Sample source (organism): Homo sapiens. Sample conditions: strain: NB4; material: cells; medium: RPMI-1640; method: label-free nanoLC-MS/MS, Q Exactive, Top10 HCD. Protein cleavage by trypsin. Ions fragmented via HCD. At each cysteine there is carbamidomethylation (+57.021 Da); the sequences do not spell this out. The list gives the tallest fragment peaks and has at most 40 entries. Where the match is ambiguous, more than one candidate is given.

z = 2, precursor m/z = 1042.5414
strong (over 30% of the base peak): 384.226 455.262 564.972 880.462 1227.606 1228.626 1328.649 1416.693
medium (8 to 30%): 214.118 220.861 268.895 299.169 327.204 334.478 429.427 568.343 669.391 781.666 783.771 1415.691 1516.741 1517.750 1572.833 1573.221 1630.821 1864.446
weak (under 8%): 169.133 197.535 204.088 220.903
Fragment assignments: 214.118 -> b2, 327.204 -> b3, 384.226 -> b4, 455.262 -> b5, 568.343 -> b6, 669.391 -> b7, 880.462 -> y7, 1227.606 -> y10, 1328.649 -> y11, 1415.691 -> y12, 1516.741 -> y13, 1517.750 -> y13 isotope
Peptide: (carb)-GLLGALTSTPYSPTQHLER - 0.99
Chemical formula: C91H146N26O30
Error: -0.8 ppm
Bond coverage: 9 of 18
Protein's organism: Homo sapiens
Precursor neutral mass: 2083.068 Da
Residues the ladder does not order: G1-L2, P10-S12, P13-R19